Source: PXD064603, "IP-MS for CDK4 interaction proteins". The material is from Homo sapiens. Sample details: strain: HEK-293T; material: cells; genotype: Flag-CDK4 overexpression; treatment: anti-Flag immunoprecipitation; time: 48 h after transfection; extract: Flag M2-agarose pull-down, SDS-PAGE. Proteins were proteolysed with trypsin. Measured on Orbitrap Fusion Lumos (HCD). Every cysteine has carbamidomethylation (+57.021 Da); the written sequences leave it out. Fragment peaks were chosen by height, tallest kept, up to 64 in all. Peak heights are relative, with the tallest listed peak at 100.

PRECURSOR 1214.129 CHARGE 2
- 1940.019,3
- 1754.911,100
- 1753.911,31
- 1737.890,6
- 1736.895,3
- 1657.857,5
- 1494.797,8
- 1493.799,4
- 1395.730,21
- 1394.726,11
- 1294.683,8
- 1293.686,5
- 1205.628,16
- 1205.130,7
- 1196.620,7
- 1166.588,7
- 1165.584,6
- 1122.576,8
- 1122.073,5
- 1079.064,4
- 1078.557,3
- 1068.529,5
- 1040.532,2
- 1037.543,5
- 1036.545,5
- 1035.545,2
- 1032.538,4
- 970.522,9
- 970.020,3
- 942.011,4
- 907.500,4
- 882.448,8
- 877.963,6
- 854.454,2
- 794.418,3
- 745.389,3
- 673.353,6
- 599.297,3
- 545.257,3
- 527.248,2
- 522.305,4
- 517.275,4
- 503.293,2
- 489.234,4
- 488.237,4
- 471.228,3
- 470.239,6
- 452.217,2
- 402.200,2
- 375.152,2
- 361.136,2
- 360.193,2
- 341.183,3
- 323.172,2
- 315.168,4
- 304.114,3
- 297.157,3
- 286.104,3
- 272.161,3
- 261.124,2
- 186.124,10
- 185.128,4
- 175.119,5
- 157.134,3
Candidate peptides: none found